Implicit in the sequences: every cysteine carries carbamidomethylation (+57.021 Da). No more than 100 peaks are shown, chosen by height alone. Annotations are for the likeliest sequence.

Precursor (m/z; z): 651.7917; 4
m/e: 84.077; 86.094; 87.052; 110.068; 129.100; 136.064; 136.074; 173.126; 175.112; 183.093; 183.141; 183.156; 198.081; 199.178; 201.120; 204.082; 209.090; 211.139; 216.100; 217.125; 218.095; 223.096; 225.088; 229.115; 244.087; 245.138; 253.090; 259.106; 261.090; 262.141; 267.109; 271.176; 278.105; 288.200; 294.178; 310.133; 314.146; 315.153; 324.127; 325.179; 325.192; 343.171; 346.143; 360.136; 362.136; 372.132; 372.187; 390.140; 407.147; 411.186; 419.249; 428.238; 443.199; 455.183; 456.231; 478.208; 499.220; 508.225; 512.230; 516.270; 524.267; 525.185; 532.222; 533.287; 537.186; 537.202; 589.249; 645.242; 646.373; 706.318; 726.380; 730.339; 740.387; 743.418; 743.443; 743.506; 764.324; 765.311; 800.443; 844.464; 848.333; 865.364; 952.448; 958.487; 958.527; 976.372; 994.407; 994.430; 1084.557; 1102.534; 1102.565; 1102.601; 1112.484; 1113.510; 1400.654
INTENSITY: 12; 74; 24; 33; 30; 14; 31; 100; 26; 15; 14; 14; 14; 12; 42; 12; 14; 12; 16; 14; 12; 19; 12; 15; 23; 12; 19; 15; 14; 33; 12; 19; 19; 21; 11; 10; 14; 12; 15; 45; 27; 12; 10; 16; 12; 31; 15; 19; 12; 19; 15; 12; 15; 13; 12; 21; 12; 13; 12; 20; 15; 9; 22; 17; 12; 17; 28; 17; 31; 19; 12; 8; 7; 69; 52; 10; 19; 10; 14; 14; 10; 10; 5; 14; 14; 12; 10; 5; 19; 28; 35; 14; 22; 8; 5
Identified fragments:
m/z 262.141: y2 +DK
m/z 478.208: y4 +TD
m/z 706.318: y6 +VE
m/z 1112.484: y9 +YNE
m/z 253.090: b2 +HD
m/z 537.186: b4 +HM(ox)
m/z 764.324: b6 +IN
m/z 865.364: b7 +T
m/z 994.407: b8 +E
m/z 360.136: y3-NH3
m/z 589.249: y5-H2O
m/z 848.333: b7-NH3
m/z 532.222: b9-H2O^2
m/z 86.094: imm. L/I
m/z 136.074: imm. Y
Best candidate: HDHM(ox)INTESANIIYNEVETDDK
How sure: fairly confident
Other candidates: none
Chemical formula: C108H166N30O43S
Calculated monoisotopic mass: 2603.1446 Da
Precursor error: -2.6 ppm
Intensity explained: 19%
Bonds covered: 9 of 21
Neutral mass: 2603.138 Da

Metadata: Biological source: Bacillus subtilis. The protease here was trypsin. Source instrument: TripleTOF 5600.